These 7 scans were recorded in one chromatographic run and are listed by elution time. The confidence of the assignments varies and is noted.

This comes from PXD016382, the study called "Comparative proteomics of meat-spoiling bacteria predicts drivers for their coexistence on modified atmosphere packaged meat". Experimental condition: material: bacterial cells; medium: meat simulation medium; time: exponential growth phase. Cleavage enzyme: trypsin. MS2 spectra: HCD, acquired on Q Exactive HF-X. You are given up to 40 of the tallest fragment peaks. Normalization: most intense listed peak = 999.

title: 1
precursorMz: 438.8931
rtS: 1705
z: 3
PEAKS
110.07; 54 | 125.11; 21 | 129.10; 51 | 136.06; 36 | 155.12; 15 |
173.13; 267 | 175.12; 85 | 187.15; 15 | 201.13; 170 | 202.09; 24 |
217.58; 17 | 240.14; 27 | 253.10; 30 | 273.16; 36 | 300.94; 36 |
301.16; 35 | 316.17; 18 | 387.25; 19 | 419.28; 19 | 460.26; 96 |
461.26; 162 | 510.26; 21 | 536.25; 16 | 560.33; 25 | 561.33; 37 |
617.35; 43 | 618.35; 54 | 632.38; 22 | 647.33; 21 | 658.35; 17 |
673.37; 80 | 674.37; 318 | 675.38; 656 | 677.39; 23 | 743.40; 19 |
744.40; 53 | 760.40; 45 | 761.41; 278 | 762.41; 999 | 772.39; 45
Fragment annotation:
- y(4), 510.26
- y(6), 760.40
- b(2), 253.10
- b(5)-H2O, 536.25
- H immonium, 110.07
- y(6) 13C, 761.41
Interpretation: DHTTVIHAYEK with an M+1 precursor
Est. probability: 30%
Not ruled out: none
Precursor neutral mass: 1313.657 Da (M+1 peak)

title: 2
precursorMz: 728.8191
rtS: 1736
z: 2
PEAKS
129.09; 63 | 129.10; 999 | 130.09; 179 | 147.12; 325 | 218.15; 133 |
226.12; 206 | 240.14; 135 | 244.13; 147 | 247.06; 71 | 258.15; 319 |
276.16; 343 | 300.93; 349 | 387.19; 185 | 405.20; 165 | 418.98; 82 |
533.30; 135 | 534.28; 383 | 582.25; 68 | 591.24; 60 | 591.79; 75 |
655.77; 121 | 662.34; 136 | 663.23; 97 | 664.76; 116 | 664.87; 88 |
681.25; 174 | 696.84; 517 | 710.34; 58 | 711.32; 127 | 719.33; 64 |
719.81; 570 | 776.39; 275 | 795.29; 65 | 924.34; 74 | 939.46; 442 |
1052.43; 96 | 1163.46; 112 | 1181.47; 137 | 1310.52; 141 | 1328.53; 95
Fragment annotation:
- y(1), 147.12
- y(2), 276.16
- y(3), 405.20
- y(4), 533.30
- y(5), 662.34
- y(6), 776.39
- y(7), 939.46
- y(8)++, 534.28
- y(9)++, 591.79
- b(5), 681.25
- b(6), 795.29
- b(7), 924.34
- b(8), 1052.43
- b(9), 1181.47
- b(9)++, 591.24
- b(10), 1310.52
- b(10)++, 655.77
- y(1)-H2O, 129.10
- y(1)-NH3, 130.09
- y(2)-H2O, 258.15
- y(3)-H2O, 387.19
- b(5)-H2O, 663.23
- b(9)-H2O, 1163.46
- b(9)-H2O++, 582.25
- a(2), 247.06
- parent-H2O++, 719.81
- int(DK), 244.13
Interpretation: C(pyrocam)MDKYNEKEEK
Est. probability: 75%
Not ruled out: none
Precursor neutral mass: 1455.624 Da

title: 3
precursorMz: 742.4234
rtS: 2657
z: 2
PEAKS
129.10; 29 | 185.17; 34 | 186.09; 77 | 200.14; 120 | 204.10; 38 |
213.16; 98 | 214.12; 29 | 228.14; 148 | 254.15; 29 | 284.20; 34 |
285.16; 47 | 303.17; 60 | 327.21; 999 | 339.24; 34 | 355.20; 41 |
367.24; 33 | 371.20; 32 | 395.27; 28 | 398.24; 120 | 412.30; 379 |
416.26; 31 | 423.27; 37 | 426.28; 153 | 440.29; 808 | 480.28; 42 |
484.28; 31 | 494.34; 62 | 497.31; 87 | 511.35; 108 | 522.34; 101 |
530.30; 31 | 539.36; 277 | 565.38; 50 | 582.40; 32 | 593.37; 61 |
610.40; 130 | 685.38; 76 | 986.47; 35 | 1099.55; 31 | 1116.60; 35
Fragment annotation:
- y(9), 1116.60
- y(12)++, 685.38
- b(4), 367.24
- y(8)-NH3, 986.47
- y(9)-NH3, 1099.55
Interpretation: LPGVIQQQIETEK with an M+1 precursor
Est. probability: 25%
Not ruled out: none
Precursor neutral mass: 1482.832 Da (M+1 peak)

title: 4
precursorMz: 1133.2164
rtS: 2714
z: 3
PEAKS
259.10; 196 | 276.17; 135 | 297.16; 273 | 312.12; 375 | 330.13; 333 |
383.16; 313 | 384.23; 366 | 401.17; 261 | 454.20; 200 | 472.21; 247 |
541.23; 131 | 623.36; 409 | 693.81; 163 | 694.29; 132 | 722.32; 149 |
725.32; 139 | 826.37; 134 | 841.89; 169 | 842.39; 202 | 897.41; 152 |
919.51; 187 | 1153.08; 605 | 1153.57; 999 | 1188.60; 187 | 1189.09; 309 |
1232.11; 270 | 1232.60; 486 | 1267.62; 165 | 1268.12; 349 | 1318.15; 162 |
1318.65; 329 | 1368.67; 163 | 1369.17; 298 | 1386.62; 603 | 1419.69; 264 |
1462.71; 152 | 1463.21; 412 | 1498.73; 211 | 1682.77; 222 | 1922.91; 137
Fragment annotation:
- y(2), 276.17
- y(6), 722.32
- y(12), 1386.62
- y(12)++, 693.81
- y(15), 1682.77
- y(15)++, 841.89
- y(22)++, 1153.08
- y(23)++, 1188.60
- y(24)++, 1232.11
- y(25)++, 1267.62
- y(26)++, 1318.15
- y(27)++, 1368.67
- y(29)++, 1462.71
- b(2), 259.10
- b(3), 330.13
- b(4), 401.17
- b(5), 472.21
- b(3)-H2O, 312.12
- b(4)-H2O, 383.16
- b(5)-H2O, 454.20
- b(6)-H2O, 541.23
- int(PAQ), 297.16
- int(PASK), 384.23
- y(15)++ 13C, 842.39
- y(22)++ 13C, 1153.57
- y(23)++ 13C, 1189.09
- y(24)++ 13C, 1232.60
- y(25)++ 13C, 1268.12
- y(26)++ 13C, 1318.65
- y(27)++ 13C, 1369.17
- y(29)++ 13C, 1463.21
Interpretation: EEAAASTTTASAPASKPAAPAQPFTSTMGEMETR with an M+2 precursor
Est. probability: 90%
Not ruled out: none
Molecular formula: C141H227N39O54S2; Taxon: Carnobacterium divergens; Precursor neutral mass: 3396.627 Da (M+2 peak)

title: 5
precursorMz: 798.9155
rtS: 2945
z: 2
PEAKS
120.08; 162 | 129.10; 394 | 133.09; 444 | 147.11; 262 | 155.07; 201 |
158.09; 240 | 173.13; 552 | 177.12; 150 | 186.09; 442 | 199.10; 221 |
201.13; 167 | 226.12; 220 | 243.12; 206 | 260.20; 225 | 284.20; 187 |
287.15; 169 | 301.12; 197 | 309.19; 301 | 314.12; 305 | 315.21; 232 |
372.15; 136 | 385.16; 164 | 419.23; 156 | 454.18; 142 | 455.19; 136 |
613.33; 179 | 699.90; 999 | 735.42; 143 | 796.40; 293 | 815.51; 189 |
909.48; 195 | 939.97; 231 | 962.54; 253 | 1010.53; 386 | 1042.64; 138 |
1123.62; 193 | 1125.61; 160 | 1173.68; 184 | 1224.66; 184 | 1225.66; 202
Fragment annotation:
- y(1), 147.11
- y(4), 419.23
- y(7), 796.40
- y(8), 909.48
- y(9), 1010.53
- y(10), 1123.62
- y(11), 1224.66
- b(2), 186.09
- b(3), 301.12
- b(4), 372.15
- y(1)-H2O, 129.10
- b(5)-H2O, 455.19
- a(2), 158.09
- F immonium, 120.08
- y(11) 13C, 1225.66
Interpretation: NADATLTITFENGTK with an M+1 precursor
Est. probability: 99%
Not ruled out: none
Molecular formula: C68H110N18O26; Taxon: Carnobacterium divergens; Precursor neutral mass: 1595.816 Da (M+1 peak)

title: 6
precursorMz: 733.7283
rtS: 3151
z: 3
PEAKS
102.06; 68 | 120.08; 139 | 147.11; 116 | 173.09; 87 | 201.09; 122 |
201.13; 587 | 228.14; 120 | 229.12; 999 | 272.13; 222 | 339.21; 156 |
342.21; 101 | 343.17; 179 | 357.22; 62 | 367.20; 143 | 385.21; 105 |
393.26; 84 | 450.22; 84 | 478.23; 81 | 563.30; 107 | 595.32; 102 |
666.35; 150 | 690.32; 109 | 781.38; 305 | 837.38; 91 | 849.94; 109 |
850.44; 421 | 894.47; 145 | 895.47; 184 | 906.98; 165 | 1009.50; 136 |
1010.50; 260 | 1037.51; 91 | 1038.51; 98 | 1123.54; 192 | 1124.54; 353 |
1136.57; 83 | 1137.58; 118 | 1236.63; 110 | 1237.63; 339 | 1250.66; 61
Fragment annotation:
- y(4), 478.23
- y(6), 690.32
- y(7), 837.38
- y(9), 1037.51
- y(10), 1136.57
- y(16)++, 849.94
- b(2), 201.09
- b(3), 272.13
- b(4), 385.21
- b(4)-H2O, 367.20
- a(1), 102.06
- a(2), 173.09
- a(4), 357.22
- int(LPAG), 339.21
- int(PAGSH), 450.22
- int(PAGSHI), 563.30
- F immonium, 120.08
- y(16)++ 13C, 850.44
- y(9) 13C, 1038.51
- y(10) 13C, 1137.58
Interpretation: EAAILPAGSHIVTVFPDSSER with an M+3 precursor
Est. probability: 90%
Not ruled out: none
Molecular formula: C97H154N26O32; Precursor neutral mass: 2198.163 Da (M+3 peak)

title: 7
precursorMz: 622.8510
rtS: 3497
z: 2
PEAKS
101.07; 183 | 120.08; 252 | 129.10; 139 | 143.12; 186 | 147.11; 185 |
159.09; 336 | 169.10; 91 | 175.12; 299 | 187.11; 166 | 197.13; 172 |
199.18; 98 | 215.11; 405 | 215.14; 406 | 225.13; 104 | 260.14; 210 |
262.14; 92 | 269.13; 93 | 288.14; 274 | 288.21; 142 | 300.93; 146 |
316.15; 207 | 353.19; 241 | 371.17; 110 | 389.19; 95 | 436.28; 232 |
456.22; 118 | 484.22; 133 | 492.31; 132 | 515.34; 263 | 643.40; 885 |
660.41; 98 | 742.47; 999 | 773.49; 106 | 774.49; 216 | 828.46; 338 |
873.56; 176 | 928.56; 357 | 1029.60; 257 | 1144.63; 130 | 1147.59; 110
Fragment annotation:
- y(1), 175.12
- y(2), 288.21
- y(4), 515.34
- y(5), 643.40
- y(6), 742.47
- y(7), 928.56
- y(8), 1029.60
- y(9), 1144.63
- b(2), 215.11
- b(3), 316.15
- b(4)-H2O, 484.22
- a(2), 187.11
- int(TW-CO), 260.14
- int(TW), 288.14
- Q immonium, 101.07
- W immonium, 159.09
Interpretation: VDTWVQNLLR with an M+1 precursor
Est. probability: 99%
Not ruled out: none
Molecular formula: C56H90N16O16; Precursor neutral mass: 1243.687 Da (M+1 peak)